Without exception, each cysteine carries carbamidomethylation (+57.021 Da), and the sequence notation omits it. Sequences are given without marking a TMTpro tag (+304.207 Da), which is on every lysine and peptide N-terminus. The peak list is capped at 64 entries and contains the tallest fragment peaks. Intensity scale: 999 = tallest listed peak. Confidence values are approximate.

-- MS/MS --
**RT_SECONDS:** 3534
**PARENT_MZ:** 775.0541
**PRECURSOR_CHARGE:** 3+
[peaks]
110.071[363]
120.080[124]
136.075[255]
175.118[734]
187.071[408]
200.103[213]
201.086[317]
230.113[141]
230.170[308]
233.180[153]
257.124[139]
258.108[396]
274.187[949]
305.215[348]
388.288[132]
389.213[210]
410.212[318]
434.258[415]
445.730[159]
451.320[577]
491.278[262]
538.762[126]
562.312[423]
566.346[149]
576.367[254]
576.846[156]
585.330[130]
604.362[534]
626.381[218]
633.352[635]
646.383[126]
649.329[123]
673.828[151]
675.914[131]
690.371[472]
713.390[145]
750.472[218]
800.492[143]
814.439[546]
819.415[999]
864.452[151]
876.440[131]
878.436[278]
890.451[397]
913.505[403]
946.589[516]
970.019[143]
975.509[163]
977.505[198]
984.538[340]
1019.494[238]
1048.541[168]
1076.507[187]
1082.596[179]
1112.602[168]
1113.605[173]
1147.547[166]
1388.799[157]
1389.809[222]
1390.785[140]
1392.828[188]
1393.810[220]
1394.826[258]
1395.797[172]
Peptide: EQAGEAEGAQAVTQLM[Oxidation]VDR (99%)
Modified residues: oxidation on M16 | Molecular formula: C89[13C]7H160N26[15N]2O36S | Theoretical neutral mass: 2322.1446 Da | Precursor mass error: -1.8 ppm | Matched intensity: 47% | Protein: AP-3 complex subunit delta-1 (AP3D1, O14617) | Residues: 538-556 | Organism: Homo sapiens | Observed mass: 2322.140 Da | Order not fixed by the main ion series: T13-Q14, L15-M16, V17-D18
Peak identities: {"y(1) +R": 175.118, "y(3) +VD": 389.213, "y(5) +LM[Oxidation]": 649.329, "y(7) +TQ": 878.436, "y(8) +V": 977.505, "y(9) +A": 1048.541, "b(1) +E": 434.258, "b(2) +Q": 562.312, "b(3) +A": 633.352, "b(4) +G": 690.371, "b(5) +E": 819.415, "b(6) +A": 890.451, "b(7) +E": 1019.494, "b(8) +G": 1076.507, "b(9) +A": 1147.547, "y(5)-CH4SO": 585.330, "y(6)-CH4SO": 713.390, "y(7)-CH4SO": 814.439, "y(8)-CH4SO": 913.505, "y(9)-CH4SO": 984.538, "y(10)-CH4SO": 1112.602, "int(QAG)": 257.124, "int(AGE)": 258.108, "intact tag": 305.215, "y(10)-CH4SO isotope": 1113.605}

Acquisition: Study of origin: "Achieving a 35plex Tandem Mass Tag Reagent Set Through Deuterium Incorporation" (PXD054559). The sample was sourced from Homo sapiens. The digest was prepared with trypsin. Peptides were fragmented with HCD.